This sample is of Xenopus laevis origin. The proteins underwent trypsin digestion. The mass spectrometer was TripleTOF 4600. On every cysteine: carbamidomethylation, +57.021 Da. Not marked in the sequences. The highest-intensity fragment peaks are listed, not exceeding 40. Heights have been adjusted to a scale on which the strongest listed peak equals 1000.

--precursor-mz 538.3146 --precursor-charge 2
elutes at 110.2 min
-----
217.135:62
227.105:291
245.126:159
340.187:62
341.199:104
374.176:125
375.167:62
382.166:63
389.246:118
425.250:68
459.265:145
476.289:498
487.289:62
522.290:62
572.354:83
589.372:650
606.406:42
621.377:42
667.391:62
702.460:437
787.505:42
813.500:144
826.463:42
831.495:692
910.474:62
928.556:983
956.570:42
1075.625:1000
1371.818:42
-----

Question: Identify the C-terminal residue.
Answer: Arginine, R.

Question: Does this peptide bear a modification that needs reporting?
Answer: The answer is no.

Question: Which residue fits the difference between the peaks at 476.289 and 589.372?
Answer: For a gap of 113.083, the match is leucine or isoleucine (L/I), with residue mass 113.084.

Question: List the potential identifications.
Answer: FPEIISTLR (0.99)

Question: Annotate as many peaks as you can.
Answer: 389.246 [y(3)]; 476.289 [y(4)]; 589.372 [y(5)]; 702.460 [y(6)]; 831.495 [y(7)]; 928.556 [y(8)]; 245.126 [b(2)]; 374.176 [b(3)]; 459.265 [y(4)-17]; 572.354 [y(5)-17]; 813.500 [y(7)-18]; 217.135 [a(2)]; 1075.625 [parent]; 227.105 [internal PE]; 340.187 [internal PEI]